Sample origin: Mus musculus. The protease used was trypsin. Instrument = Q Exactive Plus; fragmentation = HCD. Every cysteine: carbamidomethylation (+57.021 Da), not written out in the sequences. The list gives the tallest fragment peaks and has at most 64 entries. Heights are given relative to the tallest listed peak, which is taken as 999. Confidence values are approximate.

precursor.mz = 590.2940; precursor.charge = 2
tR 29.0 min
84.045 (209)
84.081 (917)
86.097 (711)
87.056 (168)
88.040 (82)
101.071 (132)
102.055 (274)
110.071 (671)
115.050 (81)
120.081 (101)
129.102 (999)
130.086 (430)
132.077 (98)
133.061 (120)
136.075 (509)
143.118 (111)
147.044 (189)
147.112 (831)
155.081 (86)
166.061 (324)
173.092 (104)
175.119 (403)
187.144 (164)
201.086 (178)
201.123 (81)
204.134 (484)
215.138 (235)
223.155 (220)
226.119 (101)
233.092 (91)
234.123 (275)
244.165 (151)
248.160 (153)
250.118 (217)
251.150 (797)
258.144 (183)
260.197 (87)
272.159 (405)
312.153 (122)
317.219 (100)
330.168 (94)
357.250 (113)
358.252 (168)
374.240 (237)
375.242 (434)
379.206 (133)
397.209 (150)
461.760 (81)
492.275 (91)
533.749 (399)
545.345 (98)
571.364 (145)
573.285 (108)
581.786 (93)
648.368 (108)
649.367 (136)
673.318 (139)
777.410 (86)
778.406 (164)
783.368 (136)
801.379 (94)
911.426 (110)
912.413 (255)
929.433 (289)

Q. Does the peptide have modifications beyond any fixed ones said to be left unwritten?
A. No reportable modification.

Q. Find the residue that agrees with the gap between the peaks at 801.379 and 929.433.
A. A difference of 128.054 is observed; it matches glutamine (Q), residue mass 128.059.

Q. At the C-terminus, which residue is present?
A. K (lysine).

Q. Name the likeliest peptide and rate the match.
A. LHQQFESYK (prob. 0.99)

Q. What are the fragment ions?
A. 147.112 y1, 397.209 y3, 673.318 y5, 801.379 y6, 929.433 y7, 533.749 y8 2+, 251.150 b2, 379.206 b3, 129.102 y1-H2O, 130.086 y1-NH3, 911.426 y7-H2O, 912.413 y7-NH3, 223.155 a2, 84.045 Imm-E-H2O, 84.081 Imm-K-NH3, 86.097 Imm-L/I, 101.071 Imm-Q, 102.055 Imm-E, 110.071 Imm-H, 120.081 Imm-F, 136.075 Imm-Y